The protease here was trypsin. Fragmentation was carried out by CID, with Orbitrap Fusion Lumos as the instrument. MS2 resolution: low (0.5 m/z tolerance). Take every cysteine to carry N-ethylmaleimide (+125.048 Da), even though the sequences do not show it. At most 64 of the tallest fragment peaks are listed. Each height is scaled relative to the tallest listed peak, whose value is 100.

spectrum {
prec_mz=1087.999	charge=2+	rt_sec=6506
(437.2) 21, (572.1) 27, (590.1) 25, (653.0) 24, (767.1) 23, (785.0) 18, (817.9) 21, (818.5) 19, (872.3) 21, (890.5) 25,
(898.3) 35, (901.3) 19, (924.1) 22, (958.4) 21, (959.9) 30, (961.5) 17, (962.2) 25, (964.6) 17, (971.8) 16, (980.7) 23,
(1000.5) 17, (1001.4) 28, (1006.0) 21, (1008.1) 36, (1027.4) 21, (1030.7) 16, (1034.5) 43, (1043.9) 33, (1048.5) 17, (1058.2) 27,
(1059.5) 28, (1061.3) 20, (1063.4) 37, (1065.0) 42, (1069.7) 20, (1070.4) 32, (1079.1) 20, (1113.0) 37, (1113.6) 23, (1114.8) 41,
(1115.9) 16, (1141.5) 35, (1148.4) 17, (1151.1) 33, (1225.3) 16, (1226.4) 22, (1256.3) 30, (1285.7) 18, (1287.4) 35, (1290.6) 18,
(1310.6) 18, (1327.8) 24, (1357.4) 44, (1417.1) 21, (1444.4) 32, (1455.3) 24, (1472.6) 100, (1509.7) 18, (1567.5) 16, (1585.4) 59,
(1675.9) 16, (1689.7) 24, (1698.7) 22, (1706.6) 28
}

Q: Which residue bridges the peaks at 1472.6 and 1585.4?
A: The gap is 112.8, which matches leucine or isoleucine (L/I), residue mass 113.1.

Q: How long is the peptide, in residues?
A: 18 residues long.

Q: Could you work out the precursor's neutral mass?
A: Neutral mass: 2173.983 Da; formula: (m/z − 1.00728) × 2.

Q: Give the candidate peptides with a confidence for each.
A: ISLYLLDTDNEMNSEFDR
Conf.: 99%

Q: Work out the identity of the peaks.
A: 437.2: y3 | 590.1: b5 | 767.1: y6 | 818.5: b7 | 898.3: y7 | 901.3: b8-H2O | 1027.4: y8 | 1034.5: b9 | 1079.1: precursor-H2O²⁺ | 1141.5: y9 | 1148.4: b10 | 1256.3: y10 | 1357.4: y11 | 1472.6: y12 | 1567.5: y13-H2O | 1585.4: y13 | 1698.7: y14